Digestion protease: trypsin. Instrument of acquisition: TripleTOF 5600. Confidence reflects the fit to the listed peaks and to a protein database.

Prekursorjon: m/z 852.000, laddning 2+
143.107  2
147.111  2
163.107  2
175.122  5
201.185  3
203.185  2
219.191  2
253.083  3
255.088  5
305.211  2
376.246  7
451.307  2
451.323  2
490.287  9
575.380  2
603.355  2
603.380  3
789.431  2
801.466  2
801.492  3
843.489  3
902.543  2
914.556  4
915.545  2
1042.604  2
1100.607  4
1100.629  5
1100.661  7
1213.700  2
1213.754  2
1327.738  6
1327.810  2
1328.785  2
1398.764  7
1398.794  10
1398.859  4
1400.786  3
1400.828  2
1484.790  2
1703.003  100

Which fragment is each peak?
175.122 [y_1], 376.246 [b_1], 490.287 [b_2], 575.380 [a_3], 603.380 [b_3], 801.492 [y_7], 843.489 [precursor-NH3 2+], 902.543 [b_5], 914.556 [y_8], 1042.604 [b_7-H2O], 1100.661 [y_9], 1213.754 [y_10]

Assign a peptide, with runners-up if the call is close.
(itraq8)-ANIWLGTLLLER (confidence 0.99)

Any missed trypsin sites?
Count: 0.

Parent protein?
COBW domain-containing protein (DS421_19g669360, A0A6B9VBU7), residues 386 to 397 (shared; other genes: 2).

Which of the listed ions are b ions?
b1, b2, b3 and b5.